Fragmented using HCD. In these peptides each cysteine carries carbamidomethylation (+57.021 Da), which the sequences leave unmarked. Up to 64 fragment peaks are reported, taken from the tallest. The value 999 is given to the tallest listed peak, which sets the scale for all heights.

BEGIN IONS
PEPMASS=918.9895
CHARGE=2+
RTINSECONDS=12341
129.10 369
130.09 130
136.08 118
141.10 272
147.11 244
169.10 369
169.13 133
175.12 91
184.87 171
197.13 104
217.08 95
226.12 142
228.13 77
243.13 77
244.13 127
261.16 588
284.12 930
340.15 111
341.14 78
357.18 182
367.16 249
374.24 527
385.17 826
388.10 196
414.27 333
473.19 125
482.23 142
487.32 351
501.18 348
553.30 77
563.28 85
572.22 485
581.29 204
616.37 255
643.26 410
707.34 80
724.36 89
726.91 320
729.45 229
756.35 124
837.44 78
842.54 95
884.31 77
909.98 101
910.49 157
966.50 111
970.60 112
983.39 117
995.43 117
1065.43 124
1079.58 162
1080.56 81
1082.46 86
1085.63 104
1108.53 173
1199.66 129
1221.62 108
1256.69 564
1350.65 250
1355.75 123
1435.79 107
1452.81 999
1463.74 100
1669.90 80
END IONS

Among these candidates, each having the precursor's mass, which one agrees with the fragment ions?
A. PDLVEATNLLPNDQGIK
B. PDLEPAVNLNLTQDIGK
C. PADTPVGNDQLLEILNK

It is C, PADTPVGNDQLLEILNK. Matched b and y ions by option: 1 for A, 1 for B and 23 for C.

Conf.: 0.99
Ion assignments:
- 129.10: y(1)-H2O
- 130.09: y(1)-NH3
- 141.10: a(2)
- 147.11: y(1)
- 169.10: b(2)
- 169.13: internal PV-CO
- 197.13: internal PV
- 217.08: internal DT
- 228.13: internal LN
- 243.13: internal LE
- 244.13: y(2)-NH3
- 261.16: y(2)
- 284.12: b(3)
- 357.18: a(4)
- 367.16: b(4)-H2O
- 374.24: y(3)
- 385.17: b(4)
- 482.23: b(5)
- 487.32: y(4)
- 553.30: a(6)
- 563.28: b(6)-H2O
- 581.29: b(6)
- 616.37: y(5)
- 726.91: y(13)++
- 729.45: y(6)
- 842.54: y(7)
- 909.98: precursor-H2O++
- 910.49: precursor-H2O++ M+1
- 970.60: y(8)
- 1085.63: y(9)
- 1108.53: b(11)
- 1199.66: y(10)
- 1221.62: b(12)
- 1256.69: y(11)
- 1350.65: b(13)
- 1355.75: y(12)
- 1435.79: y(13)-NH3
- 1452.81: y(13)
- 1463.74: b(14)